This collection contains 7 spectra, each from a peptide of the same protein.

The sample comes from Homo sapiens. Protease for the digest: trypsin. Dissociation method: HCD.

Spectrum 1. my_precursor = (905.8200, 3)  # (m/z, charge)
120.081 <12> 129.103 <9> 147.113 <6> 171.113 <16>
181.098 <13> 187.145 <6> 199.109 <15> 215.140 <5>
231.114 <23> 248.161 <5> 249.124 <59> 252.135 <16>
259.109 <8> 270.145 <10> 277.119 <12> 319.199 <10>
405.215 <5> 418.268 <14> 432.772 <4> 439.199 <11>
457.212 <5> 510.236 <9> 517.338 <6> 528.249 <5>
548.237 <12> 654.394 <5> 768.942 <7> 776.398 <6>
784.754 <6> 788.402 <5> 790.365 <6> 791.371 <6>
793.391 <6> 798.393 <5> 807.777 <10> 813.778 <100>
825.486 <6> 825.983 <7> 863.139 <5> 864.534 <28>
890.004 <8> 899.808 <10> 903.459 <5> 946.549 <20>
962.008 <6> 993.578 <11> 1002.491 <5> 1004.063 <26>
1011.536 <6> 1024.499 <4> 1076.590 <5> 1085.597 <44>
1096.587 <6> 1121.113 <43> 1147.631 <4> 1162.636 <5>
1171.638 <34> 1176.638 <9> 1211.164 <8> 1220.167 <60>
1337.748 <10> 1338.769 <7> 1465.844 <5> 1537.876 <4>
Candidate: EFPTAYDLEIAKSEKEPLHVVATK
Conf.: 99%
Lower-ranked matches: none found
Matched peaks: 147.113 y1; 248.161 y2; 319.199 y3; 418.268 y4; 517.338 y5; 654.394 y6; 864.534 y8; 432.772 y8^2; 993.578 y9; 1337.748 y12; 1465.844 y13; 768.942 y14^2; 825.486 y15^2; 890.004 y16^2; 946.549 y17^2; 1004.063 y18^2; 1085.597 y19^2; 1121.113 y20^2; 1171.638 y21^2; 1220.167 y22^2; 813.778 y22^3; 277.119 b2; 129.103 y1-18; 1076.590 y19-18^2; 1162.636 y21-18^2; 1211.164 y22-18^2; 259.109 b2-18; 457.212 b4-18; 528.249 b5-18; 249.124 a2; 899.808 parent-18^3; 171.113 internal-VA; 181.098 internal-PT-18; 199.109 internal-PT; 252.135 internal-PTA-18; 270.145 internal-PTA; 548.237 internal-PTAYD; 120.081 immonium F; 825.983 y15^2 isotope

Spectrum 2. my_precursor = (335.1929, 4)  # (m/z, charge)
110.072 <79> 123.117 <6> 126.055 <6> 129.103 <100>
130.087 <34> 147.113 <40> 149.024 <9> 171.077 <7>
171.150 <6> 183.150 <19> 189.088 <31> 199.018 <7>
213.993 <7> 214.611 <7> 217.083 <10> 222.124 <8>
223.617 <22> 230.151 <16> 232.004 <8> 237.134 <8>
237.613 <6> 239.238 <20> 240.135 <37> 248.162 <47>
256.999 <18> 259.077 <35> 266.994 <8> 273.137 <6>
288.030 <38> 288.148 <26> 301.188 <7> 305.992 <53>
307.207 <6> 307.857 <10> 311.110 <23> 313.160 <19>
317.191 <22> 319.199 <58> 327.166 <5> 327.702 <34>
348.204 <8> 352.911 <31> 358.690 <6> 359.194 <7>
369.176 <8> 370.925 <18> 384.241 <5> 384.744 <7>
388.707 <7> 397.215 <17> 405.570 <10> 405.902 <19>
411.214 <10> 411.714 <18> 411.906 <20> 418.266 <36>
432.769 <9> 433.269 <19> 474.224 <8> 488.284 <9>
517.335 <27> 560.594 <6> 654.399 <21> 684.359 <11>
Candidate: SEKEPLHVVATK
Conf.: 99%
Lower-ranked matches: none found
Matched peaks: 147.113 y1; 248.162 y2; 319.199 y3; 418.266 y4; 517.335 y5; 654.399 y6; 327.702 y6^2; 384.241 y7^2; 432.769 y8^2; 217.083 b2; 474.224 b4; 237.613 b4^2; 684.359 b6; 411.214 b7^2; 129.103 y1-18; 130.087 y1-17; 230.151 y2-18; 301.188 y3-18; 488.284 y9-18^2; 327.166 b3-18; 189.088 a2; 237.134 internal-HV; 348.204 internal-PLH; 110.072 immonium H

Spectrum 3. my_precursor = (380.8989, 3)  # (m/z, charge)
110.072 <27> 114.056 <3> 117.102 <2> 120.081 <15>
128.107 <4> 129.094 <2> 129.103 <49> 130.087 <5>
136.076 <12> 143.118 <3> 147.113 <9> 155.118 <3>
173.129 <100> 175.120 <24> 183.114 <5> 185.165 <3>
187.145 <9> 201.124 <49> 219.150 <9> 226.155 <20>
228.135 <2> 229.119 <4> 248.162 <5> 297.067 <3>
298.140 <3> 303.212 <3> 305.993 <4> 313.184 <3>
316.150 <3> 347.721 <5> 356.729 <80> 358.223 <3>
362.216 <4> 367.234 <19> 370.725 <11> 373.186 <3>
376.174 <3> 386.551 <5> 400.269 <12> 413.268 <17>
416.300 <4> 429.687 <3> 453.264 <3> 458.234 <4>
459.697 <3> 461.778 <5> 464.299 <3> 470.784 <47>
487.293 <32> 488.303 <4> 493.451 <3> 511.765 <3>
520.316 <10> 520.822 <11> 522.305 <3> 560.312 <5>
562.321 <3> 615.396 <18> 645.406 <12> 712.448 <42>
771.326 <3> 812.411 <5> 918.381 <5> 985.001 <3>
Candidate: TVDLPKSPKR
Conf.: 99%
Lower-ranked matches: none found
Matched peaks: 175.120 y1; 303.212 y2; 400.269 y3; 487.293 y4; 615.396 y5; 712.448 y6; 356.729 y6^2; 413.268 y7^2; 470.784 y8^2; 520.316 y9^2; 201.124 b2; 316.150 b3; 347.721 y6-18^2; 461.778 y8-18^2; 183.114 b2-18; 298.140 b3-18; 173.129 a2; 226.155 internal-PK; 229.119 internal-DL; 520.822 y9^2 isotope

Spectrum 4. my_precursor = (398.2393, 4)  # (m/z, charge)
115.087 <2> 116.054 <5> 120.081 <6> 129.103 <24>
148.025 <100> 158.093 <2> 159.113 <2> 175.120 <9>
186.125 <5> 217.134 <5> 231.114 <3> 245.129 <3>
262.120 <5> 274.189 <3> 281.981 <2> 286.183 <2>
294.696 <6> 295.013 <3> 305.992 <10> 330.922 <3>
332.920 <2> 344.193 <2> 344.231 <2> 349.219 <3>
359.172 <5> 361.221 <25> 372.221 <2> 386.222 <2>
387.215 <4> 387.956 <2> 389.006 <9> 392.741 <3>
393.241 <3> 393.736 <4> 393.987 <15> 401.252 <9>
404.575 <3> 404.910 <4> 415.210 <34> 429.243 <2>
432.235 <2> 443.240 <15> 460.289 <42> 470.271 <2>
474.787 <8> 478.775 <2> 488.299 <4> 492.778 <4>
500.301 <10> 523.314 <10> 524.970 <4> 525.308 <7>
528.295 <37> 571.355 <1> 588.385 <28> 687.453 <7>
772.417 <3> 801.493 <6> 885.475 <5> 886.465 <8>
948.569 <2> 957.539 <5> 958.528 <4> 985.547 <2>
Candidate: QFRLPFNVKVSVR
Conf.: 99%
Lower-ranked matches: none found
Matched peaks: 175.120 y1; 274.189 y2; 361.221 y3; 460.289 y4; 588.385 y5; 294.696 y5^2; 687.453 y6; 344.231 y6^2; 801.493 y7; 401.252 y7^2; 948.569 y8; 474.787 y8^2; 523.314 y9^2; 432.235 b3; 158.093 y1-17; 344.193 y3-17; 571.355 y5-17; 286.183 y5-17^2; 392.741 y7-17^2; 415.210 b3-17; 528.295 b4-17; 772.417 b6-17; 386.222 b6-18^2; 885.475 b7-18; 886.465 b7-17; 443.240 b7-18^2; 492.778 b8-18^2; 393.736 parent-18^4; 393.987 parent-17^4; 217.134 internal-PF-28; 245.129 internal-PF; 262.120 internal-FN; 359.172 internal-PFN; 120.081 immonium F

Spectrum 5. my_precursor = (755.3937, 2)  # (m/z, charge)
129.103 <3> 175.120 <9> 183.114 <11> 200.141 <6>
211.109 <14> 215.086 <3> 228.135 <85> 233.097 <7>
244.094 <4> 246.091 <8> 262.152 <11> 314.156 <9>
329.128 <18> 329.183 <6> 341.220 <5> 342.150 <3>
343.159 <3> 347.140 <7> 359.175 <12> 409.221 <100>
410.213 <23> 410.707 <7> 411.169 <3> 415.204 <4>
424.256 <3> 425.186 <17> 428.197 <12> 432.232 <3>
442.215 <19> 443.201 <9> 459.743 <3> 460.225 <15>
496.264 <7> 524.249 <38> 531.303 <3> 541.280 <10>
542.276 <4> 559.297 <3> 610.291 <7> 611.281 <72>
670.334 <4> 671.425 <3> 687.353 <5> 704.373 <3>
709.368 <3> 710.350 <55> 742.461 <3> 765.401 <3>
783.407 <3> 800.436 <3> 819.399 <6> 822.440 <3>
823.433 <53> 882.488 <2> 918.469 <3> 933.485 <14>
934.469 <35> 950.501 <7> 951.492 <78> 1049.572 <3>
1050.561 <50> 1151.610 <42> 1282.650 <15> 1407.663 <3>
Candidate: LNMTVQLVSN(deam)FSR
Conf.: 99%
Lower-ranked matches: none found
Matched peaks: 175.120 y1; 262.152 y2; 409.221 y3; 524.249 y4; 611.281 y5; 710.350 y6; 823.433 y7; 951.492 y8; 1050.561 y9; 1151.610 y10; 1282.650 y11; 228.135 b2; 359.175 b3; 460.225 b4; 559.297 b5; 687.353 b6; 800.436 b7; 933.485 y8-18; 934.469 y8-17; 211.109 b2-17; 342.150 b3-17; 442.215 b4-18; 443.201 b4-17; 541.280 b5-18; 783.407 b7-17; 200.141 a2; 432.232 a4; 215.086 internal-MT-18; 233.097 internal-MT; 246.091 internal-NM; 329.128 internal-NMT-18; 329.183 internal-TVQ; 341.220 internal-VQL; 347.140 internal-NMT

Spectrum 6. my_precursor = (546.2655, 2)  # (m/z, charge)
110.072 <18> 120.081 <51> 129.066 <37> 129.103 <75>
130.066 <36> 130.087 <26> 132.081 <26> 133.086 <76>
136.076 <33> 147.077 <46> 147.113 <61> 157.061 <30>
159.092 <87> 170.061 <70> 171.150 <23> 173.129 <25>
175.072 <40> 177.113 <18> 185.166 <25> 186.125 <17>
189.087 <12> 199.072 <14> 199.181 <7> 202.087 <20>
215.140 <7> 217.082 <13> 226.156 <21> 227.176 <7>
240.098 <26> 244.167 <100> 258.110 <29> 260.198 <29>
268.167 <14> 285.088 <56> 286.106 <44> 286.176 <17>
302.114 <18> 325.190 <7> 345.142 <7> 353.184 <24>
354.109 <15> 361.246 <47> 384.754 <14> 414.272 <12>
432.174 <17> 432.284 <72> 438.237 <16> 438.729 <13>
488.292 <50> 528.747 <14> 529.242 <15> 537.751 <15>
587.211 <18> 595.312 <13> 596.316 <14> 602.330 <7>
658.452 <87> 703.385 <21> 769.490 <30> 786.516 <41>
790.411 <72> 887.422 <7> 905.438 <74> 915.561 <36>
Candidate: WDSTNPFPK
Conf.: 99%
Lower-ranked matches: none found
Matched peaks: 147.113 y1; 244.167 y2; 488.292 y4; 602.330 y5; 703.385 y6; 790.411 y7; 905.438 y8; 302.114 b2; 129.103 y1-18; 130.087 y1-17; 226.156 y2-18; 887.422 y8-18; 587.211 b5-17; 537.751 parent-17^2; 120.081 immonium F; 159.092 immonium W

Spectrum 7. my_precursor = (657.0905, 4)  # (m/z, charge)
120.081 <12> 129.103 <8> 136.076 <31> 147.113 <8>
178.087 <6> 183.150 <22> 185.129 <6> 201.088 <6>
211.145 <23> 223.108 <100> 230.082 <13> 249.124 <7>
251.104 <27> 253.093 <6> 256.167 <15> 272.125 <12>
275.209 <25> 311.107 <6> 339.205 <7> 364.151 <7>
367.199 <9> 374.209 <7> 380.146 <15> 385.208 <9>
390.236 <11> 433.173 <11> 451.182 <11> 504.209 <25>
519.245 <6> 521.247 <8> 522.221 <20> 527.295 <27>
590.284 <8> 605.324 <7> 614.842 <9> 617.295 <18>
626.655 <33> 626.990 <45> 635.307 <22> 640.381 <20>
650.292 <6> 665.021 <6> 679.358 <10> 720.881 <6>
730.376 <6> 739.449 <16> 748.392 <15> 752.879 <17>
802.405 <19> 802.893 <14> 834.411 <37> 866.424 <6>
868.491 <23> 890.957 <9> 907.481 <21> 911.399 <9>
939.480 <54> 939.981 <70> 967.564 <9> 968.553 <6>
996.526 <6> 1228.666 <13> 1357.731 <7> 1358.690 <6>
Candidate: SYEAALLPLYM(ox)EGGFVEVIHDKK
Conf.: 99%
Lower-ranked matches: none found
Matched peaks: 147.113 y1; 275.209 y2; 390.236 y3; 527.295 y4; 640.381 y5; 739.449 y6; 868.491 y7; 967.564 y8; 1228.666 y11; 614.842 y11^2; 679.358 y12^2; 752.879 y13^2; 834.411 y14^2; 890.957 y15^2; 939.480 y16^2; 626.655 y16^3; 251.104 b2; 380.146 b3; 451.182 b4; 522.221 b5; 635.307 b6; 748.392 b7; 129.103 y1-18; 720.881 y13-64^2; 907.481 y16-64^2; 433.173 b4-18; 504.209 b5-18; 617.295 b6-18; 730.376 b7-18; 223.108 a2; 183.150 internal-LP-28; 185.129 internal-AL; 201.088 internal-EA; 211.145 internal-LP; 253.093 internal-HD; 256.167 internal-AAL; 272.125 internal-EAA; 311.107 internal-YM(ox); 364.151 internal-YEA; 374.209 internal-PLY; 385.208 internal-EAAL; 521.247 internal-PLYM(ox); 650.292 internal-PLYM(ox)E; 120.081 immonium F; 136.076 immonium Y; 626.990 y16^3 isotope; 939.981 y16^2 isotope

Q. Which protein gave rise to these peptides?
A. Protein THEMIS (THEMIS, Q8N1K5).

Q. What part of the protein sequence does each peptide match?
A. WDSTNPFPK (209-217), EFPTAYDLEIAKSEKEPLHVVATK (348-371), SEKEPLHVVATK (360-371), SYEAALLPLYMEGGFVEVIHDKK (420-442), QFRLPFNVKVSVR (452-464), LNMTVQLVSNFSR (509-521), TVDLPKSPKR (578-587).

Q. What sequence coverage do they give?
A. Out of 641 residues, 92; that is 14%.